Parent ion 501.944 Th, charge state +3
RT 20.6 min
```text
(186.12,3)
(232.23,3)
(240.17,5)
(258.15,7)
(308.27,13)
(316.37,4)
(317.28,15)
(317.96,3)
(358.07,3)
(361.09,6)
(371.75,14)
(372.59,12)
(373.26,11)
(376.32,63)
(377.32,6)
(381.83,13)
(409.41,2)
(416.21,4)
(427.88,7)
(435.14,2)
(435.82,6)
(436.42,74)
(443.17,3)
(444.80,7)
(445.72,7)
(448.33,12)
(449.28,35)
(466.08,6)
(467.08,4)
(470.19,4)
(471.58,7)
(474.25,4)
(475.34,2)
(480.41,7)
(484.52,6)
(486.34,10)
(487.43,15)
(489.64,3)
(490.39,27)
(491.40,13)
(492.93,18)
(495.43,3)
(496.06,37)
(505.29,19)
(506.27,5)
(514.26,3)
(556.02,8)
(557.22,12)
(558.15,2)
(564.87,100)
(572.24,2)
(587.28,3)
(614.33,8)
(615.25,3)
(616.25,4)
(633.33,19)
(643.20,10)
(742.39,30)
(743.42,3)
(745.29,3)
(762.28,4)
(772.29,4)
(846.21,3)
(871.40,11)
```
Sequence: [TMT6plex]-QQAGQEQEK[TMT6plex]
Probability correct: 99%
Theoretical neutral mass: 1502.8095 Da
Cleavages seen: 7 of 8
Residues whose order the peaks leave open: Q1-Q2
Annotation:
376.32,y1
505.29,y2
633.33,y3
317.28,y3^2+
381.83,y4^2+
445.72,y5^2+
474.25,y6^2+
486.34,b2
557.22,b3
614.33,b4
742.39,b5
371.75,b5^2+
871.40,b6
436.42,b6^2+
564.87,b8^2+
556.02,b8-18^2+
496.06,precursor-18^3+
377.32,y1 13C
506.27,y2 13C
558.15,b3 13C
743.42,b5 13C

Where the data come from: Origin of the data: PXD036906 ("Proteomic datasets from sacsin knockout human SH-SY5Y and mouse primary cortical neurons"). Species sampled: Mus musculus. The peptides result from digestion with trypsin. Peptides were fragmented with CID. Fragment m/z values are accurate only to about 0.5.